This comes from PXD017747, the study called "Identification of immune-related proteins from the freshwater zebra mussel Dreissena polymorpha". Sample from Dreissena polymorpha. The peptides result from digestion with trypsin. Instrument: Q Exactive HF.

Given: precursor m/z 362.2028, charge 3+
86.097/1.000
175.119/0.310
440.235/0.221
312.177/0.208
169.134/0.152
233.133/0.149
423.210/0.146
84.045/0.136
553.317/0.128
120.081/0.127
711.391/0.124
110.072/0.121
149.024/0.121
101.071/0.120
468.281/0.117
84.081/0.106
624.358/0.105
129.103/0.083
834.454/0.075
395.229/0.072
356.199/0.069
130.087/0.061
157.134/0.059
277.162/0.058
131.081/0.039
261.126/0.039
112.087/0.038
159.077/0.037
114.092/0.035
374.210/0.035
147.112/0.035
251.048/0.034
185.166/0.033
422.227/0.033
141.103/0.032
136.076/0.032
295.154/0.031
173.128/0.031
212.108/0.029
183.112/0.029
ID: VTMSLIQHR
Assignment confidence: very high, 98%
Precursor mass error: +0.6 ppm
Explained intensity: 61%
Bond coverage: 4 of 8
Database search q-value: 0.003
Protein match: 26S proteasome non-ATPase regulatory subunit 1/RPN2 N-terminal domain-containing protein (DPMN_138149, A0A9D4G390)
Position in protein: 184-192
Protein's organism: Dreissena polymorpha
Order not fixed by the main ion series: V1-L5
Labelled peaks:
86.097/1.000 [immonium L/I]
175.119/0.310 [y1]
440.235/0.221 [y3]
312.177/0.208 [y2]
169.134/0.152 [none]
233.133/0.149 [none]
423.210/0.146 [y3-NH3]
84.045/0.136 [immonium Q-NH3]
553.317/0.128 [y4]
120.081/0.127 [none]
711.391/0.124 [none]
110.072/0.121 [immonium H]
149.024/0.121 [none]
101.071/0.120 [immonium Q]
468.281/0.117 [none]
84.081/0.106 [none]
624.358/0.105 [none]
129.103/0.083 [none]
834.454/0.075 [none]
395.229/0.072 [none]
356.199/0.069 [precursor-H2O+++]
130.087/0.061 [none]
157.134/0.059 [none]
277.162/0.058 [y4++]
131.081/0.039 [none]
261.126/0.039 [none]
112.087/0.038 [immonium R-NH3]
159.077/0.037 [none]
114.092/0.035 [none]
374.210/0.035 [none]
147.112/0.035 [none]
251.048/0.034 [none]
185.166/0.033 [none]
422.227/0.033 [y3-H2O]
141.103/0.032 [none]
136.076/0.032 [none]
295.154/0.031 [y2-NH3]
173.128/0.031 [a2]
212.108/0.029 [y3-NH3++]
183.112/0.029 [b2-H2O]